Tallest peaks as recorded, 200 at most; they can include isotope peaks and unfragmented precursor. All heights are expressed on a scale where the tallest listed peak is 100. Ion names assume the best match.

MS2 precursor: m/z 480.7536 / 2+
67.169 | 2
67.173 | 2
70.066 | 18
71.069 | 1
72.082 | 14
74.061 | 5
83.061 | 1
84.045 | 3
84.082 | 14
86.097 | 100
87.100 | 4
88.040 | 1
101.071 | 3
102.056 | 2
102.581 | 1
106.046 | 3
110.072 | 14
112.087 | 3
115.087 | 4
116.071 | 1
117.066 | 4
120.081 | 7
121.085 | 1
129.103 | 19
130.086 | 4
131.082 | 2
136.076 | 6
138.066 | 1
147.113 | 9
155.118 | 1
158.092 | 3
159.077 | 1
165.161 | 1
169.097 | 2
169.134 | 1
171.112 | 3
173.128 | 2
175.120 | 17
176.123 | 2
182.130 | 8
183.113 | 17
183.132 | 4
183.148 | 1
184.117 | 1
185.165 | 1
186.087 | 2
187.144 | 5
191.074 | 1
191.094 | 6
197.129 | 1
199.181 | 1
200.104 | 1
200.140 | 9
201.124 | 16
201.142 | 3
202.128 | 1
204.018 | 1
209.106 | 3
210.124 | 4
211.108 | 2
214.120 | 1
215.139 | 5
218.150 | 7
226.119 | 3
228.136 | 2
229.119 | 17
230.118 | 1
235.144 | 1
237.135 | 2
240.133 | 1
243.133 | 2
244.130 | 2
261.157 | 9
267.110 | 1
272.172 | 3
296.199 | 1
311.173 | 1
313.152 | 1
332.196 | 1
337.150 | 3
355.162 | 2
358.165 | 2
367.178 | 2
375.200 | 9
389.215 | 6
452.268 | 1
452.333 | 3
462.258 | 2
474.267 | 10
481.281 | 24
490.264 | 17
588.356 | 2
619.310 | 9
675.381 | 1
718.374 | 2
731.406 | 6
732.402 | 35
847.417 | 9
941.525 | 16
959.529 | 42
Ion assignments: y(1) (147.113), y(2) (261.157), y(3) (332.196), y(4) (389.215), y(5) (490.264), y(6) (619.310), y(8) (847.417), b(2) (229.119), y(1)-H2O (129.103), y(1)-NH3 (130.086), y(2)-NH3 (244.130), b(2)-H2O (211.108), a(2) (201.124), internal DLE (358.165), Imm-T (74.061), Imm-E-H2O (84.045), Imm-K-NH3 (84.082), Imm-L/I (86.097), Imm-D (88.040), Imm-E (102.056), Imm-L/I M+1 (87.100), a(2) M+1 (202.128)
Sequence: LDLETGANK
Reliability: almost certain, 99%
Modifications: none; Monoisotopic mass: 959.4924 Da; Precursor error: +0.3 ppm; Bond coverage: 8 of 8; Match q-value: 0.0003; Neutral mass: 959.493 Da; Order not fixed by the main ion series: none

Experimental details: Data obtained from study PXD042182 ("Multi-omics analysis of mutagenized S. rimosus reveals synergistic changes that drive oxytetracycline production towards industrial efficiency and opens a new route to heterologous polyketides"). The material is from Streptomyces rimosus subsp. rimosus. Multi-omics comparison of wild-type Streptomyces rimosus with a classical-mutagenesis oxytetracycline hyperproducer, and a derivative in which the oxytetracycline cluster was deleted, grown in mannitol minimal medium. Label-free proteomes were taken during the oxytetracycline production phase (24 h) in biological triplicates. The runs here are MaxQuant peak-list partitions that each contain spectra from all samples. Sample details: material: cells. Digestion of the proteins employed trypsin. Acquired on Q Exactive HF. Multiply charged fragments may be listed at their singly charged m/z, since the data were charge-deconvoluted.